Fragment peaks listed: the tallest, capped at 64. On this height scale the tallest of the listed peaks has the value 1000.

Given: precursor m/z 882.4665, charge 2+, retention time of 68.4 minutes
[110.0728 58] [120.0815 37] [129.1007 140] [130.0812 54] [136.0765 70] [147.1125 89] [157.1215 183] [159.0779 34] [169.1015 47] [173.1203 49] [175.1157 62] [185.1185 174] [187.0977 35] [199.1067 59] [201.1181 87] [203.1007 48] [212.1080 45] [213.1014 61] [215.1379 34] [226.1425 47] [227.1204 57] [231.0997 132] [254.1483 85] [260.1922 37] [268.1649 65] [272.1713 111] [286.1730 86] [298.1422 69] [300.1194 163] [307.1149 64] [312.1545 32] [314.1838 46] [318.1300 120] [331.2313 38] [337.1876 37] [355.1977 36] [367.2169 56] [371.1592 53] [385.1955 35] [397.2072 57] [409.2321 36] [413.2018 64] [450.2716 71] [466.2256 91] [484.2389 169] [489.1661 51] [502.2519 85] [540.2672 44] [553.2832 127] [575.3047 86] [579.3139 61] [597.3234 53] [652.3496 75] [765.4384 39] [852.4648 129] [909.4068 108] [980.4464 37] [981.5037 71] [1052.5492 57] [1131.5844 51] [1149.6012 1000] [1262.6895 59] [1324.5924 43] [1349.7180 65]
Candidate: AITESLPAESLVGSHPR (99%)
PTMs: none; Chemical formula: C76H126N22O26; Theoretical neutral mass: 1762.9214 Da; Bond coverage: 13 of 16; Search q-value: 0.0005; Precursor neutral mass: 1762.918 Da; Residues whose order the peaks leave open: A1-T3, G13-S14
Fragment assignments: 175.12 y1, 272.17 y2, 409.23 y3, 553.28 y5, 652.35 y6, 765.44 y7, 852.46 y8, 981.50 y9, 1052.55 y10, 1149.60 y11, 575.30 y11++, 1262.69 y12, 1349.72 y13, 286.17 b3, 502.25 b5, 1131.58 y11-H2O, 268.16 b3-H2O, 397.21 b4-H2O, 484.24 b5-H2O, 597.32 b6-H2O, 203.10 int TE-CO, 215.14 int IT, 231.10 int TE, 298.14 int PAE, 300.12 int TES-H2O, 318.13 int TES, 110.07 Imm-H

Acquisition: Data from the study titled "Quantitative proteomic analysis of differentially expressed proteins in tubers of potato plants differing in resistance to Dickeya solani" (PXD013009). Sample from Solanum tuberosum. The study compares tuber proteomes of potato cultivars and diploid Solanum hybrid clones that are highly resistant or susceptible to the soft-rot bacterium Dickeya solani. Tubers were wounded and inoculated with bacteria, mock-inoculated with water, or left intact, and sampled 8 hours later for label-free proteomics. Proteolysis was carried out with trypsin. Instrument of acquisition: Q Exactive.